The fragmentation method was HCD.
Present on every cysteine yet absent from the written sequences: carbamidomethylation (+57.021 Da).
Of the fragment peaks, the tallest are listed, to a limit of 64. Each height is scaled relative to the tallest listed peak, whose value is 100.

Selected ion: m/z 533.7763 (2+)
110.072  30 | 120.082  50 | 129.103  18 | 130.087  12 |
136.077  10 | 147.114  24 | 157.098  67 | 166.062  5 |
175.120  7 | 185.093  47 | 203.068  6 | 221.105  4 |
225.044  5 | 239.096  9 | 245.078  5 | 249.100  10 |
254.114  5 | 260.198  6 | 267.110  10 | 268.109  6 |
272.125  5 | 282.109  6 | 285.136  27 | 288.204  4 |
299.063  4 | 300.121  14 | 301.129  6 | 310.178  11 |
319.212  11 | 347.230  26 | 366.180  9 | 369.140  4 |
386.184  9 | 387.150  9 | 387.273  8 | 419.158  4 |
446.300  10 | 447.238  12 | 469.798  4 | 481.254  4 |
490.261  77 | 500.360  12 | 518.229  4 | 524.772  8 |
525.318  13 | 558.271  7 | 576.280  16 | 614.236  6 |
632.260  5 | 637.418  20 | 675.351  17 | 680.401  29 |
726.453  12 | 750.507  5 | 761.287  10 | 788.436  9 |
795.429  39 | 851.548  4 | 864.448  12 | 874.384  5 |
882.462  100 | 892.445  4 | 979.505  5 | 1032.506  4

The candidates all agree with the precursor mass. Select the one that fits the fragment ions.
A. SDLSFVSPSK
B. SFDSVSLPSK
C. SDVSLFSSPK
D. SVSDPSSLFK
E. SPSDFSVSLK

Choose E, SPSDFSVSLK.

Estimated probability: 99%
What each peak is: 882.462 y8 | 490.261 y9^2 | 157.098 a2 | 120.082 immonium F | 185.093 b2 | 795.429 y7 | 680.401 y6 | 347.230 y3 | 147.114 y1 | 129.103 y1-H2O | 300.121 PSD internal | 130.087 y1-NH3 | 864.448 y8-H2O | 446.300 y4 | 387.150 b4 | 524.772 p-H2O^2 | 260.198 y2 | 282.109 PSD-H2O internal | 203.068 SD internal | 272.125 b3 | 254.114 b3-H2O | 481.254 y9-H2O^2 | 369.140 b4-H2O